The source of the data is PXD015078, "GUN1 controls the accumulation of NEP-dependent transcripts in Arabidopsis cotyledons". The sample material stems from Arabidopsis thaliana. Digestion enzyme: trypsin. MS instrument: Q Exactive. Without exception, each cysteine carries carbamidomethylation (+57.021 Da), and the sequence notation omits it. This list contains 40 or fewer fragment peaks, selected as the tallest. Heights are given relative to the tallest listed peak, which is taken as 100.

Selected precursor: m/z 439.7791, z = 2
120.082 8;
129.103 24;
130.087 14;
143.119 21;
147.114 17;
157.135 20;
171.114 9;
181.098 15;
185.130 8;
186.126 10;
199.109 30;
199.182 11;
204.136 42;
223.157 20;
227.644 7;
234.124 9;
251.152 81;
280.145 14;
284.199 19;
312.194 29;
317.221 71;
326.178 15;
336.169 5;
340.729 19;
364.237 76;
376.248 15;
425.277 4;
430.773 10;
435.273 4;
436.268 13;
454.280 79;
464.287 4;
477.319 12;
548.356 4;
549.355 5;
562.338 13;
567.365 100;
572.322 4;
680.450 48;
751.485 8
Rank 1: [Formyl]-VALLHLGK (strong)
Modified residues: formylation on the N-terminus | Elemental formula: C41H71N11O10 | Monoisotopic mass: 877.5385 Da | Backbone bonds with an ion: 7 of 7 | Stretches of unproven order: none
Fragment annotation: 147.114 y1 | 204.136 y2 | 317.221 y3 | 454.280 y4 | 227.644 y4++ | 567.365 y5 | 680.450 y6 | 340.729 y6++ | 751.485 y7 | 376.248 y7++ | 199.109 b2 | 312.194 b3 | 425.277 b4 | 562.338 b5 | 129.103 y1-H2O | 130.087 y1-NH3 | 186.126 y2-H2O | 436.268 y4-H2O | 181.098 b2-H2O | 171.114 a2 | 284.199 a3 | 430.773 p-H2O++ | 157.135 internal AL-CO | 185.130 internal AL | 223.157 internal LH-CO | 251.152 internal LH | 364.237 internal LLH | 435.273 internal ALLH | 477.319 internal LLHL